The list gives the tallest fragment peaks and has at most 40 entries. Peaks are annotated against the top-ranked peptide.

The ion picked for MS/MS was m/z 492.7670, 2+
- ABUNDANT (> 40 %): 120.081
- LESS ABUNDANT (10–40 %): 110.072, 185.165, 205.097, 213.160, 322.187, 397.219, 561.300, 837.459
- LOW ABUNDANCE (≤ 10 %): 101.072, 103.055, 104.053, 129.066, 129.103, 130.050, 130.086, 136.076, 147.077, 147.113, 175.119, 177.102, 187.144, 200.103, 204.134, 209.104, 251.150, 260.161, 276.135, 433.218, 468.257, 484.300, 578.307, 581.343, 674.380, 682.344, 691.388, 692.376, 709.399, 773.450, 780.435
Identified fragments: {"y1 +Q": 147.077, "y2 +I": 260.161, "y3 +H": 397.219, "y4 +A": 468.257, "y5 +L": 581.343, "y6 +Q": 709.399, "y7 +A": 780.435, "y8 +G": 837.459, "b2 +FG": 205.097, "b3 +A": 276.135, "y1-H2O": 129.066, "y1-NH3": 130.050, "y6-NH3": 692.376, "a2": 177.102, "int. AQ": 200.103, "int. AH": 209.104, "int. HI": 251.150, "int. LAH": 322.187, "imm. Q": 101.072, "imm. H": 110.072, "imm. F": 120.081}
Interpretation: FGAQLAHIQ, probability 99%
Modifications: none
Molecular formula: C45H69N13O12
Theoretical neutral mass: 983.5189 Da
Error: +0.6 ppm
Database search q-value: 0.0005
Source protein: Keratin, type I cytoskeletal 19 (KRT19, P08727)
Protein positions: 331-339
Taxon: Homo sapiens
Specificity: one end was not made by the enzyme
Order not fixed by the main ion series: none

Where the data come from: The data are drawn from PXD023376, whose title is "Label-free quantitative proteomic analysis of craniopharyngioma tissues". Derived from Homo sapiens. The enzyme used for digestion was trypsin. Acquired on Q Exactive Plus with HCD.